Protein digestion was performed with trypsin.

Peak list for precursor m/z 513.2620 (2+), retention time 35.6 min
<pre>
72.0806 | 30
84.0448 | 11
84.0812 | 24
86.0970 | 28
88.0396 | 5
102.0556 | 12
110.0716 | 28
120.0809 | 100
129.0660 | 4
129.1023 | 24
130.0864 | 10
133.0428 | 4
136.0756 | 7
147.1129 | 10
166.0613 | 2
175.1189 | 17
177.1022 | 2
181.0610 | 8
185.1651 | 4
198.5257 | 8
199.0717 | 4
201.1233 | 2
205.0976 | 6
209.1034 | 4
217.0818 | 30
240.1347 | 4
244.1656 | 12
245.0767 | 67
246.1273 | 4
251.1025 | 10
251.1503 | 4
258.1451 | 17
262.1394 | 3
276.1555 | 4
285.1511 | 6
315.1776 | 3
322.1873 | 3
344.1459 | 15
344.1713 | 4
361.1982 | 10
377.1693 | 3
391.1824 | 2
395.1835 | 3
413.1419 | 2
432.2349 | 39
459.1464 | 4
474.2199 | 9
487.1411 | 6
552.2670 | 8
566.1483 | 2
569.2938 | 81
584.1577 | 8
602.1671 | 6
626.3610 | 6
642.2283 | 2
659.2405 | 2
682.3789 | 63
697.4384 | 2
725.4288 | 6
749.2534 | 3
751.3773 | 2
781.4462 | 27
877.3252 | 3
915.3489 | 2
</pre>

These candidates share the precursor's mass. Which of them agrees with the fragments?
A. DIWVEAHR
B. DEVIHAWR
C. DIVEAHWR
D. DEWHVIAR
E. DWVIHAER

The answer is B, DEVIHAWR. Number of matched b and y ions: 1 for A, 9 for B, 4 for C, 3 for D and 1 for E.

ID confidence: 99%
Ions assigned: [(175.1189, "y(1)"), (361.1982, "y(2)"), (432.2349, "y(3)"), (569.2938, "y(4)"), (285.1511, "y(4) 2+"), (682.3789, "y(5)"), (781.4462, "y(6)"), (245.0767, "b(2)"), (344.1459, "b(3)"), (344.1713, "y(2)-NH3"), (552.2670, "y(4)-NH3"), (88.0396, "a(1)"), (217.0818, "a(2)"), (209.1034, "int. HA"), (251.1503, "int. IH"), (322.1873, "int. IHA"), (395.1835, "int. HAW"), (72.0806, "immonium V"), (84.0448, "immonium E-H2O"), (86.0970, "immonium L/I"), (102.0556, "immonium E"), (110.0716, "immonium H")]